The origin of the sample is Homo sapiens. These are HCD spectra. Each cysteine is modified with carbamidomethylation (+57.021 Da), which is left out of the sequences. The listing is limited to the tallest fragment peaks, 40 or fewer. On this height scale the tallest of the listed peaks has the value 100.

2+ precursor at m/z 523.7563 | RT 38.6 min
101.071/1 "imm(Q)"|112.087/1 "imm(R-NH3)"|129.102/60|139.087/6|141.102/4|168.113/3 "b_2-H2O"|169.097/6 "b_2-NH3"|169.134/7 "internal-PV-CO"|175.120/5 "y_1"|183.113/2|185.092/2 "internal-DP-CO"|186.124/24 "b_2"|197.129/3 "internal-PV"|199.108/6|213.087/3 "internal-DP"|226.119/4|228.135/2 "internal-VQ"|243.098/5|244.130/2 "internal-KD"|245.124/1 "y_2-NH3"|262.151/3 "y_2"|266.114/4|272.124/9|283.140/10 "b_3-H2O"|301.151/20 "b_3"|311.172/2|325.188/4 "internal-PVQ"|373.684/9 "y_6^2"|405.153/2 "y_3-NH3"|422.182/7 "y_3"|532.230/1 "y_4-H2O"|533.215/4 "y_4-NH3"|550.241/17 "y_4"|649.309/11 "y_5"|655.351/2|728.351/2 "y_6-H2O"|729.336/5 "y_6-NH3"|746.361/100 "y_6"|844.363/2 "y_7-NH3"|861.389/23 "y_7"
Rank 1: GKDPVQCSR
Chance of being right: 99%
Molecular formula: C41H71N15O15S
Calculated mass: 1045.4975 Da
Share of listed intensity explained: 73%
Cleavages seen: 7 of 8
Protein's organism: Homo sapiens
Order not shown by the fragments: G1-K2